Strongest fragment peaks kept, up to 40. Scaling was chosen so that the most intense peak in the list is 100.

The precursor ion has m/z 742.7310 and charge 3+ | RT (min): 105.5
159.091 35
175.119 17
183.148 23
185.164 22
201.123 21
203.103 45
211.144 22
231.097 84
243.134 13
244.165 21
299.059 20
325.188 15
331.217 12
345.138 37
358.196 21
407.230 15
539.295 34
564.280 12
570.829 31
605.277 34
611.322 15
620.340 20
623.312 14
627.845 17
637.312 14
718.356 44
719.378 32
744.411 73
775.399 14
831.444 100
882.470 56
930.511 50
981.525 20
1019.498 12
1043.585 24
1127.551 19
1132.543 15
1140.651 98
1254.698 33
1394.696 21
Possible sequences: {"ILHAPDAGWGNLVYVVNYPK": "85%"}
Modifications: none
Calculated mass: 2225.1633 Da
Explained intensity: 20%
Backbone bonds with an ion: 7 of 19
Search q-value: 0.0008
Ions assigned:
y2 +PK 244.165
y3 +Y 407.230
y5 +VN 620.340
y7 +YV 882.470
y8 +V 981.525
b8 775.399
b11 +WGN 1132.543
b12²⁺ +L 623.312
y9-NH3²⁺ 539.295
imm W 159.091

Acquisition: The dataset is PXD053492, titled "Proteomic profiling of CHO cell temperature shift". The sample comes from Cricetulus griseus. The sample: strain: CHO-K1 (monoclonal antibody producing); material: cells; medium: SFM-II; treatment: temperature shift to 31 °C. Digestion of the proteins employed trypsin. Data were collected with HCD fragmentation on Orbitrap Eclipse.